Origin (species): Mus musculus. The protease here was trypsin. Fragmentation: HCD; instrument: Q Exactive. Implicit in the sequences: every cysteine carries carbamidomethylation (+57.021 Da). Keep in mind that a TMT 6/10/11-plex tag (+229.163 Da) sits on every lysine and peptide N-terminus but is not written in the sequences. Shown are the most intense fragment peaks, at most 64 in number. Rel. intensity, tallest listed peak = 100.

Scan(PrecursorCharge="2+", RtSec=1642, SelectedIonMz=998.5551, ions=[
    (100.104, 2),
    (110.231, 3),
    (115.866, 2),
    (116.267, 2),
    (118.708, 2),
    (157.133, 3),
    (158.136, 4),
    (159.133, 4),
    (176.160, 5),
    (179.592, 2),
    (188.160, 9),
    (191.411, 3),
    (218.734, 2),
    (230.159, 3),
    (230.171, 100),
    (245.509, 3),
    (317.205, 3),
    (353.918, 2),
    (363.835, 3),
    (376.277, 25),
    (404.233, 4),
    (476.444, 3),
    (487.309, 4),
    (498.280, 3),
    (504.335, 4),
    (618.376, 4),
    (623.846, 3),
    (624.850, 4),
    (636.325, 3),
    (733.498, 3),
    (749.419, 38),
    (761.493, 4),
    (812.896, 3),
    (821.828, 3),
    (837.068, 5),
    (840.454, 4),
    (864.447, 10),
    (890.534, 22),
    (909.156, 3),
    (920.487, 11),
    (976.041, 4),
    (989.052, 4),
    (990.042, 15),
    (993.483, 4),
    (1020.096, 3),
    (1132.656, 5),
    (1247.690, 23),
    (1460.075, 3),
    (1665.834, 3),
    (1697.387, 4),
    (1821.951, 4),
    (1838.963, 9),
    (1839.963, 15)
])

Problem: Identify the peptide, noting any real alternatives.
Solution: SSKELEDMNQK - 99%

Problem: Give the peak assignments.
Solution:
230.171	intact tag
317.205	b1
376.277	y1
404.233	b2
487.309	y2-NH3
504.335	y2
618.376	y3
733.498	a3
749.419	y4
761.493	b3
840.454	y10^2+
864.447	y5
890.534	b4
990.042	precursor-NH3^2+
993.483	y6
1132.656	b6
1247.690	b7

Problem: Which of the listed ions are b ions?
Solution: b1, b2, b3, b4, b6 and b7.

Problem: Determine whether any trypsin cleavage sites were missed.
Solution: Total missed: 1 (after K3).

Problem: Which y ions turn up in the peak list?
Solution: y1, y2, y3, y4, y5, y6 and y10.

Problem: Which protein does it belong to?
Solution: Troponin I, fast skeletal muscle (Tnni2, P13412), residues 89 to 99.